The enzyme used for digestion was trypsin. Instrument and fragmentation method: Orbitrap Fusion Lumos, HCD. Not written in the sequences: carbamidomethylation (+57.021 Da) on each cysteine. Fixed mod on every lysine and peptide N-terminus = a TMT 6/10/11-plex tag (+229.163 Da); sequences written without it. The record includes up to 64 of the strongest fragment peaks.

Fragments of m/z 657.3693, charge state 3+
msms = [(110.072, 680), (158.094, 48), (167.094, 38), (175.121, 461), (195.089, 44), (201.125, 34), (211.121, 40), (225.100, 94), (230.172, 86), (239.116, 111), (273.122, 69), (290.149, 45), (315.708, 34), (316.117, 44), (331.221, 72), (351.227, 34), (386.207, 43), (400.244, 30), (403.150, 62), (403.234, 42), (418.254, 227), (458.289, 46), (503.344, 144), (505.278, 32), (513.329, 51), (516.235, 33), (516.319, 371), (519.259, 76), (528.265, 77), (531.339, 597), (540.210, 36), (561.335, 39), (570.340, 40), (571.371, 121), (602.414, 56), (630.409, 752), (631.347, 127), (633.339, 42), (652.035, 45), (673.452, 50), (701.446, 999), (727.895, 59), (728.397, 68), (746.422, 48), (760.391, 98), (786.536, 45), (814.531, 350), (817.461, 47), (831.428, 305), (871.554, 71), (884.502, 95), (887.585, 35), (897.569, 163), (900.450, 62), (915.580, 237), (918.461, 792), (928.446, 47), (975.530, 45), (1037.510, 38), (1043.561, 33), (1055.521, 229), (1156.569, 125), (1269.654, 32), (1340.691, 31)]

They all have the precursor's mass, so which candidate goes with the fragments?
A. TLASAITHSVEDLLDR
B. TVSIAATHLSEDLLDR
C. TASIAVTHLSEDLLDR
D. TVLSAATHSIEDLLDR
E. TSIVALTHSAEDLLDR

Answer: E
b and y ions matched in the spectrum: 8 for A, 12 for B, 8 for C, 12 for D and 22 for E.

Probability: 99%
Peak identities:
175.121 y1
290.149 y2
403.234 y3
516.319 y4
631.347 y5
760.391 y6
831.428 y7
918.461 y8
1055.521 y9
528.265 y9++
1156.569 y10
1269.654 y11
1340.691 y12
331.221 b1
418.254 b2
531.339 b3
630.409 b4
701.446 b5
814.531 b6
915.580 b7
570.340 b9++
727.895 b12++
158.094 y1-NH3
273.122 y2-NH3
386.207 y3-NH3
900.450 y8-H2O
1037.510 y9-H2O
519.259 y9-H2O++
400.244 b2-H2O
513.329 b3-H2O
897.569 b7-H2O
561.335 b9-H2O++
503.344 a3
602.414 a4
673.452 a5
786.536 a6
887.585 a7
201.125 int. SI
211.121 int. TH-CO
225.100 int. HS
239.116 int. TH
316.117 int. AED
403.150 int. SAED
110.072 immonium H
230.172 intact tag
728.397 b12++ isotope